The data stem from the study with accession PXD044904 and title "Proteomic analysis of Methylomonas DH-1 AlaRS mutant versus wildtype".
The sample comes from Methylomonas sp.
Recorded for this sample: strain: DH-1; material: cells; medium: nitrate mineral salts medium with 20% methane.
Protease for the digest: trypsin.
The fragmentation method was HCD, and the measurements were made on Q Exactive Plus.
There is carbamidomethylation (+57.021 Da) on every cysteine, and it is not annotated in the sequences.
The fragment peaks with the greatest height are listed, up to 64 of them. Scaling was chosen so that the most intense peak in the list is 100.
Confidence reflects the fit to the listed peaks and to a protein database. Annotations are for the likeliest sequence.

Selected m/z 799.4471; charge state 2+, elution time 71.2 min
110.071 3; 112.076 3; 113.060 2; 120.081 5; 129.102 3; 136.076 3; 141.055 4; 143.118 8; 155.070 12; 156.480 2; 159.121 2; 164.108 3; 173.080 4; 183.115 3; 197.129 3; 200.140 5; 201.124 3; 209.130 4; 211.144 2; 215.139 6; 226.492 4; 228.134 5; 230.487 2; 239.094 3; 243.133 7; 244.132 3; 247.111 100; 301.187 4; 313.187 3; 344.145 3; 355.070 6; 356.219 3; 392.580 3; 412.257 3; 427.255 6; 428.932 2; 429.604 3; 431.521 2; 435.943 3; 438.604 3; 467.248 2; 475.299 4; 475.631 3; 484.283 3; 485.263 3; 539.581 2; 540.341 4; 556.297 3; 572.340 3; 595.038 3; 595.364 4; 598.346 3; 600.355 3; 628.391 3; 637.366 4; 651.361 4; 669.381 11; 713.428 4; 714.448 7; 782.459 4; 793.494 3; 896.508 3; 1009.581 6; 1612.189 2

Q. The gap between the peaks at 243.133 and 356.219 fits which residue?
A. Observed difference: 113.086. Matching residue: leucine or isoleucine (L/I). Residue mass: 113.084.

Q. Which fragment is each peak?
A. internal-VP = 197.129, internal-LN-CO = 200.140, a2 = 215.139, internal-LN = 228.134, b2 = 243.133, y2 = 247.111, b3 = 356.219, internal-LALN = 412.257, internal-LELA = 427.255, b4-H2O = 467.248, b4 = 485.263, b5 = 598.346, b6-H2O = 651.361, b6 = 669.381, b7 = 782.459, b8 = 896.508, b9 = 1009.581

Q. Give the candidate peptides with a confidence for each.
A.
1) EILELALNLVSGVPM, 99%